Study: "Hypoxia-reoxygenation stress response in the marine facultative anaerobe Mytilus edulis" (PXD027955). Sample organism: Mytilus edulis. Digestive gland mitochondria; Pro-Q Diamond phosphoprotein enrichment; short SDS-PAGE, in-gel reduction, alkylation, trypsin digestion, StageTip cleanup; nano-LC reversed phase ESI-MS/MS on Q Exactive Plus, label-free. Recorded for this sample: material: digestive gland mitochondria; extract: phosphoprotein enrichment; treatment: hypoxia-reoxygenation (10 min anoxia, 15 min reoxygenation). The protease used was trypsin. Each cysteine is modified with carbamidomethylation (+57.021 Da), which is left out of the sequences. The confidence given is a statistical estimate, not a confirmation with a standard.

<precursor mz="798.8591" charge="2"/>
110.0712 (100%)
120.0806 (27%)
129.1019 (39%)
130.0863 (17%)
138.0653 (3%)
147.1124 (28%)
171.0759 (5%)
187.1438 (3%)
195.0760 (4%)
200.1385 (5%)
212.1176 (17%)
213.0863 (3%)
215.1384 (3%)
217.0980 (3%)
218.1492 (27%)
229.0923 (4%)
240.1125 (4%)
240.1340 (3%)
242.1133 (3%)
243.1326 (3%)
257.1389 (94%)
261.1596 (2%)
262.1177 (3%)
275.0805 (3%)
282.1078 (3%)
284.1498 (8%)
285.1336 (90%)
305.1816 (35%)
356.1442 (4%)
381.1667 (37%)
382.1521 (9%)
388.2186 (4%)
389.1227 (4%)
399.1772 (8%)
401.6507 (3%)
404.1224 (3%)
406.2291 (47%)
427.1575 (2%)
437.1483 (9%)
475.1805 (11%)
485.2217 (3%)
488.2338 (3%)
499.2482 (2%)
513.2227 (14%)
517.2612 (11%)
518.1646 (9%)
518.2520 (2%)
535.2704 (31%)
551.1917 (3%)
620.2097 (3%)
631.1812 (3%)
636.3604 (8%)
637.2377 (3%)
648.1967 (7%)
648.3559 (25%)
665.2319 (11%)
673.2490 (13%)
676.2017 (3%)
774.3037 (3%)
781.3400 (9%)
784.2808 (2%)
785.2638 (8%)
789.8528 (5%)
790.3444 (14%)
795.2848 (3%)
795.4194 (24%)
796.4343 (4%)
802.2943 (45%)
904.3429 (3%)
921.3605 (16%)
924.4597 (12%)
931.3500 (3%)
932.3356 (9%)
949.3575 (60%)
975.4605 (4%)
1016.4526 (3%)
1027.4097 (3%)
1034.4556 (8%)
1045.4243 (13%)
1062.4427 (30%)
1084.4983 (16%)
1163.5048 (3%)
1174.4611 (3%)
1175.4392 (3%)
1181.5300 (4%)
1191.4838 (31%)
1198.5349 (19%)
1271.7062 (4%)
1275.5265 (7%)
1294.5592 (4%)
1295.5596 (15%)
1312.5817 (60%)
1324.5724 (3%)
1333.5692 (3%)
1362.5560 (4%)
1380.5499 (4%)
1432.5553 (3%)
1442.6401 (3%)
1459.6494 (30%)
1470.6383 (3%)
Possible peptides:
1. HFNNCEFLETSAK	99%
PTMs: only the fixed ones | Calculated mass: 1595.7038 Da | Precursor mass error: -0.1 ppm | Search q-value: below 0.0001 | Neutral mass: 1595.704 Da
Explained peaks: y1 +K (147.1124), y2 +A (218.1492), y3 +S (305.1816), y4 +T (406.2291), y5 +E (535.2704), y6 +L (648.3559), y7 +F (795.4194), y8 +E (924.4597), y9 +C (1084.4983), y10 +N (1198.5349), y11 +N (1312.5817), y12 +F (1459.6494), b2 +HF (285.1336), b3 +N (399.1772), b4 +N (513.2227), b5 +C (673.2490), b6 +E (802.2943), b6(2+) (401.6507), b7 +F (949.3575), b7(2+) (475.1805), b8 +L (1062.4427), b9 +E (1191.4838), y1-18 (129.1019), y1-17 (130.0863), y2-18 (200.1385), y4-18 (388.2186), y5-18 (517.2612), y11-18 (1294.5592), y11-17 (1295.5596), b3-18 (381.1667), b3-17 (382.1521), b6-18 (784.2808), b6-17 (785.2638), b7-18 (931.3500), b7-17 (932.3356), b8-17 (1045.4243), b9-17 (1174.4611), a2 (257.1389), a4 (485.2217), a7 (921.3605), parent-18(2+) (789.8528), parent-17(2+) (790.3444), internal LE-28 (215.1384), internal NN (229.0923), internal LE (243.1326), internal FL (261.1596), internal FN (262.1177), internal NC (275.0805), internal NNC (389.1227), internal NCE (404.1224), internal CEF (437.1483), internal NNCE (518.1646), internal NCEF (551.1917), imm. H (110.0712), imm. F (120.0806)